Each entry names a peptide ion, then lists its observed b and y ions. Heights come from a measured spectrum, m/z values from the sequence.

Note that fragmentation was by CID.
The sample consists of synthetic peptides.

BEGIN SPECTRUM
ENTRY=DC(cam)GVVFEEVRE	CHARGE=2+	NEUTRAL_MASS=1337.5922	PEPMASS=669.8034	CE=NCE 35
| m/z | Relative intensity | Annotation |
| :-: | :-: | :-: |
| 276.065 | 116 | b2 |
| 304.162 | 146 | y2 |
| 331.161 | 1 | y5++ |
| 333.086 | 159 | b3 |
| 403.230 | 98 | y3 |
| 432.155 | 403 | b4 |
| 454.230 | 2 | y7++ |
| 531.223 | 397 | b5 |
| 532.273 | 198 | y4 |
| 532.275 | 198 | y9++ |
| 596.277 | 538 | b10++ |
| 612.290 | 51 | y10++ |
| 661.315 | 234 | y5 |
| 678.292 | 52 | b6 |
| 807.334 | 94 | b7 |
| 808.384 | 786 | y6 |
| 907.452 | 1000 | y7 |
| 936.377 | 82 | b8 |
| 1006.520 | 40 | y8 |
| 1035.445 | 187 | b9 |
| 1063.542 | 202 | y9 |
| 1191.546 | 24 | b10 |
END SPECTRUM

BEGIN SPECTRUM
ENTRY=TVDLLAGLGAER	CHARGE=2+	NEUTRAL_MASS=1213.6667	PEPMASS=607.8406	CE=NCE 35
| m/z | Relative intensity | Annotation |
| :-: | :-: | :-: |
| 175.119 | 24 | y1 |
| 201.123 | 71 | b2 |
| 301.666 | 1 | y6++ |
| 304.162 | 93 | y2 |
| 316.150 | 125 | b3 |
| 337.185 | 1 | y7++ |
| 375.199 | 304 | y3 |
| 429.234 | 134 | b4 |
| 432.220 | 1000 | y4 |
| 450.269 | 4 | y9++ |
| 507.783 | 51 | y10++ |
| 542.318 | 319 | b5 |
| 545.304 | 219 | y5 |
| 557.317 | 12 | y11++ |
| 602.326 | 921 | y6 |
| 613.356 | 60 | b6 |
| 670.377 | 129 | b7 |
| 673.363 | 974 | y7 |
| 783.461 | 513 | b8 |
| 786.447 | 355 | y8 |
| 840.483 | 210 | b9 |
| 899.531 | 80 | y9 |
| 911.520 | 86 | b10 |
| 1014.558 | 408 | y10 |
| 1040.562 | 61 | b11 |
| 1113.626 | 1 | y11 |
END SPECTRUM

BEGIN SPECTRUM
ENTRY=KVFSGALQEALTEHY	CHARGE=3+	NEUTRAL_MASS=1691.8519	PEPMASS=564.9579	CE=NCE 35
| m/z | Relative intensity | Annotation |
| :-: | :-: | :-: |
| 182.081 | 120 | y1 |
| 228.171 | 6 | b2 |
| 260.150 | 1 | b5++ |
| 275.119 | 7 | y4++ |
| 295.668 | 11 | b6++ |
| 319.140 | 60 | y2 |
| 331.661 | 35 | y5++ |
| 352.211 | 54 | b7++ |
| 367.179 | 25 | y6++ |
| 375.239 | 50 | b3 |
| 416.240 | 163 | b8++ |
| 431.701 | 45 | y7++ |
| 448.183 | 208 | y3 |
| 462.271 | 41 | b4 |
| 480.761 | 238 | b9++ |
| 495.730 | 148 | y8++ |
| 516.280 | 550 | b10++ |
| 519.293 | 23 | b5 |
| 549.230 | 681 | y4 |
| 552.272 | 33 | y9++ |
| 572.822 | 137 | b11++ |
| 590.330 | 187 | b6 |
| 616.301 | 17 | y11++ |
| 623.346 | 163 | b12++ |
| 659.817 | 34 | y12++ |
| 662.314 | 451 | y5 |
| 687.867 | 79 | b13++ |
| 703.414 | 214 | b7 |
| 733.352 | 244 | y6 |
| 756.396 | 1000 | b14++ |
| 782.886 | 36 | y14++ |
| 831.472 | 94 | b8 |
| 862.394 | 186 | y7 |
| 960.515 | 43 | b9 |
| 990.453 | 25 | y8 |
| 1031.552 | 52 | b10 |
| 1144.636 | 6 | b11 |
| 1231.595 | 1 | y11 |
| 1374.726 | 1 | b13 |
END SPECTRUM

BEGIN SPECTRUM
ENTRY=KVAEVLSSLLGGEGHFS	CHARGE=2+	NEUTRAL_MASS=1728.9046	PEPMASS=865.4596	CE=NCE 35
| m/z | Relative intensity | Annotation |
| :-: | :-: | :-: |
| 253.118 | 7 | y2 |
| 299.208 | 25 | b3 |
| 390.177 | 30 | y3 |
| 402.188 | 6 | y8++ |
| 428.250 | 45 | b4 |
| 447.199 | 70 | y4 |
| 464.279 | 7 | b9++ |
| 502.246 | 9 | y10++ |
| 527.319 | 133 | b5 |
| 549.332 | 17 | b11++ |
| 576.241 | 52 | y5 |
| 577.843 | 18 | b12++ |
| 602.304 | 23 | y12++ |
| 633.263 | 171 | y6 |
| 640.403 | 240 | b6 |
| 642.364 | 45 | b13++ |
| 690.284 | 584 | y7 |
| 716.359 | 37 | y14++ |
| 727.435 | 174 | b7 |
| 739.404 | 639 | b15++ |
| 801.412 | 68 | y16++ |
| 803.368 | 405 | y8 |
| 812.938 | 1000 | b16++ |
| 814.467 | 160 | b8 |
| 916.452 | 139 | y9 |
| 927.551 | 220 | b9 |
| 1003.484 | 255 | y10 |
| 1040.635 | 478 | b10 |
| 1090.516 | 478 | y11 |
| 1097.656 | 135 | b11 |
| 1154.678 | 63 | b12 |
| 1203.600 | 366 | y12 |
| 1283.721 | 141 | b13 |
| 1302.669 | 149 | y13 |
| 1340.742 | 86 | b14 |
| 1431.711 | 51 | y14 |
| 1477.801 | 13 | b15 |
| 1502.749 | 121 | y15 |
| 1601.817 | 45 | y16 |
| 1624.869 | 1 | b16 |
END SPECTRUM

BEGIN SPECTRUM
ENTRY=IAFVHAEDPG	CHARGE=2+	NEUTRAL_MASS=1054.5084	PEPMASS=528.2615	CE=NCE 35
| m/z | Relative intensity | Annotation |
| :-: | :-: | :-: |
| 173.092 | 311 | y2 |
| 185.128 | 99 | b2 |
| 288.119 | 181 | y3 |
| 313.132 | 1 | y6++ |
| 320.184 | 1 | b6++ |
| 332.197 | 31 | b3 |
| 384.706 | 1 | b7++ |
| 417.162 | 9 | y4 |
| 431.265 | 20 | b4 |
| 436.201 | 97 | y8++ |
| 442.219 | 37 | b8++ |
| 471.719 | 14 | y9++ |
| 488.199 | 34 | y5 |
| 490.745 | 158 | b9++ |
| 568.324 | 51 | b5 |
| 625.258 | 75 | y6 |
| 639.361 | 32 | b6 |
| 724.326 | 76 | y7 |
| 768.404 | 295 | b7 |
| 871.394 | 441 | y8 |
| 883.431 | 1000 | b8 |
| 942.432 | 59 | y9 |
END SPECTRUM

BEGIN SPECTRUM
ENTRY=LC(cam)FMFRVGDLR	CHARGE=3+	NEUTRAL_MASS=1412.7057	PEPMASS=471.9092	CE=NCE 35
| m/z | Relative intensity | Annotation |
| :-: | :-: | :-: |
| 175.119 | 7 | y1 |
| 202.119 | 1 | y3++ |
| 274.122 | 165 | b2 |
| 280.164 | 1 | y5++ |
| 288.203 | 344 | y2 |
| 358.214 | 12 | y6++ |
| 403.230 | 4 | y3 |
| 421.190 | 21 | b3 |
| 428.204 | 28 | b6++ |
| 431.748 | 31 | y7++ |
| 460.251 | 25 | y4 |
| 477.738 | 4 | b7++ |
| 497.269 | 54 | y8++ |
| 506.249 | 3 | b8++ |
| 552.231 | 5 | b4 |
| 559.320 | 9 | y5 |
| 563.762 | 203 | b9++ |
| 570.803 | 1000 | y9++ |
| 620.304 | 1 | b10++ |
| 650.818 | 270 | y10++ |
| 699.299 | 4 | b5 |
| 715.421 | 2 | y6 |
| 855.400 | 23 | b6 |
| 1011.490 | 1 | b8 |
| 1126.517 | 1 | b9 |
END SPECTRUM

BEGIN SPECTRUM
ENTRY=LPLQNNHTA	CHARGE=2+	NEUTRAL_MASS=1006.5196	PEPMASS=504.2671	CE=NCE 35
| m/z | Relative intensity | Annotation |
| :-: | :-: | :-: |
| 191.103 | 78 | y2 |
| 211.144 | 109 | b2 |
| 324.228 | 51 | b3 |
| 328.162 | 29 | y3 |
| 342.657 | 3 | y6++ |
| 399.199 | 132 | y7++ |
| 409.219 | 211 | b7++ |
| 442.204 | 38 | y4 |
| 447.725 | 1000 | y8++ |
| 452.287 | 67 | b4 |
| 459.743 | 859 | b8++ |
| 556.247 | 118 | y5 |
| 566.330 | 22 | b5 |
| 680.373 | 46 | b6 |
| 684.306 | 101 | y6 |
| 797.390 | 220 | y7 |
| 817.432 | 156 | b7 |
| 894.443 | 52 | y8 |
| 918.479 | 1 | b8 |
END SPECTRUM

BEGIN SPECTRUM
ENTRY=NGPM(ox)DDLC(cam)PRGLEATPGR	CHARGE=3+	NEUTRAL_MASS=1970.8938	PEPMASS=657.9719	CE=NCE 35
| m/z | Relative intensity | Annotation |
| :-: | :-: | :-: |
| 232.140 | 15 | y2 |
| 251.143 | 9 | y5++ |
| 269.124 | 27 | b3 |
| 329.193 | 31 | y3 |
| 372.206 | 30 | y7++ |
| 416.160 | 25 | b4 |
| 430.241 | 46 | y4 |
| 501.278 | 94 | y5 |
| 527.294 | 595 | y10++ |
| 531.187 | 26 | b5 |
| 607.309 | 429 | y11++ |
| 615.255 | 73 | b11++ |
| 630.321 | 239 | y6 |
| 646.214 | 1000 | b6 |
| 663.851 | 97 | y12++ |
| 721.364 | 247 | y13++ |
| 736.319 | 27 | b13++ |
| 743.405 | 63 | y7 |
| 759.298 | 22 | b7 |
| 778.878 | 302 | y14++ |
| 800.426 | 58 | y8 |
| 822.361 | 50 | b15++ |
| 852.396 | 104 | y15++ |
| 900.922 | 100 | y16++ |
| 919.328 | 61 | b8 |
| 929.433 | 21 | y17++ |
| 956.527 | 11 | y9 |
| 1016.381 | 19 | b9 |
| 1053.580 | 12 | y10 |
| 1172.482 | 2 | b10 |
| 1326.695 | 6 | y12 |
| 1342.588 | 2 | b12 |
| 1471.630 | 2 | b13 |
END SPECTRUM

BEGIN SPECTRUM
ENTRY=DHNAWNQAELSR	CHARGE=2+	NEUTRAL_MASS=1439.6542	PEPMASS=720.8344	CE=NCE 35
| m/z | Relative intensity | Annotation |
| :-: | :-: | :-: |
| 253.093 | 442 | b2 |
| 262.151 | 68 | y2 |
| 352.190 | 6 | y6++ |
| 367.136 | 200 | b3 |
| 375.235 | 172 | y3 |
| 409.212 | 1 | y7++ |
| 433.681 | 1 | b7++ |
| 438.173 | 287 | b4 |
| 469.199 | 4 | b8++ |
| 502.251 | 8 | y8++ |
| 504.278 | 146 | y4 |
| 575.315 | 194 | y5 |
| 590.263 | 11 | b10++ |
| 594.791 | 20 | y10++ |
| 624.253 | 207 | b5 |
| 633.779 | 5 | b11++ |
| 663.321 | 563 | y11++ |
| 703.373 | 1000 | y6 |
| 738.295 | 69 | b6 |
| 817.416 | 630 | y7 |
| 866.354 | 101 | b7 |
| 937.391 | 98 | b8 |
| 1003.496 | 750 | y8 |
| 1066.434 | 127 | b9 |
| 1074.533 | 495 | y9 |
| 1179.518 | 84 | b10 |
| 1188.576 | 752 | y10 |
| 1266.550 | 38 | b11 |
END SPECTRUM